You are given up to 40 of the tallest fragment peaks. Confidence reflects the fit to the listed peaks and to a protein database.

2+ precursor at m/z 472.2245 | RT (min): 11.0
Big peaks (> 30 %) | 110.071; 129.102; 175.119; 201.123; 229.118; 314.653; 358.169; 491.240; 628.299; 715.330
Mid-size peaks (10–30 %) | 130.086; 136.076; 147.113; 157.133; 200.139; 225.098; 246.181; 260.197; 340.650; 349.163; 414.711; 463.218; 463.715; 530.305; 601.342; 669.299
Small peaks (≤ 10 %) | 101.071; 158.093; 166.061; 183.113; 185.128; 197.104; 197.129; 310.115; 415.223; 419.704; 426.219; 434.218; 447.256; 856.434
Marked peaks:
101.071 → Q immonium
110.071 → H immonium
158.093 → y1-NH3
175.119 → y1
197.104 → internal SH-CO
201.123 → a2
225.098 → internal SH
229.118 → b2
314.653 → y5²⁺
349.163 → y6-H2O²⁺
358.169 → y6²⁺
414.711 → y7²⁺
434.218 → y3
463.218 → prec-H2O²⁺
463.715 → prec-NH3²⁺
491.240 → y4
628.299 → y5
715.330 → y6
Proposed peptide: DLSHGMQR
Estimated confidence: high
Modified residues: none; Formula: C37H62N14O13S; Calculated monoisotopic mass: 942.4341 Da; Explained intensity: 72%; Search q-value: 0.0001

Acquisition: The proteins underwent trypsin digestion. Instrument = Orbitrap Exploris 480; fragmentation = HCD.